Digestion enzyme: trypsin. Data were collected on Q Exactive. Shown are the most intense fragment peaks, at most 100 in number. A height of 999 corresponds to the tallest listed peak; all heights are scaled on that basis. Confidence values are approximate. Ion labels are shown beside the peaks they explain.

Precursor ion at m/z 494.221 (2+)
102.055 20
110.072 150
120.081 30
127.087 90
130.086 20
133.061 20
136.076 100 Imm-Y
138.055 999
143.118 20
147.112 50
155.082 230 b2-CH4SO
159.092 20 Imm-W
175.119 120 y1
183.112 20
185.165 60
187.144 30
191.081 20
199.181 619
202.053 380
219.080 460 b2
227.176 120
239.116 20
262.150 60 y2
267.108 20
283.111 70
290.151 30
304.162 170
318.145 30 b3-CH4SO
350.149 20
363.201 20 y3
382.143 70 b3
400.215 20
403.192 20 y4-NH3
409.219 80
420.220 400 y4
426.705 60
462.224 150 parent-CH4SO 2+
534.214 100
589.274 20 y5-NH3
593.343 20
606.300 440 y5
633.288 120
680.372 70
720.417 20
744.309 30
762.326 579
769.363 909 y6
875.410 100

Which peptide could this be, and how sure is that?
* AM(ox)YWGTSR | near certain

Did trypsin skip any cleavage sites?
No site was missed.

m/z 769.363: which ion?
The ion observed at m/z 769.363 is y6. It represents the last 6 residues (YWGTSR), charge 1+.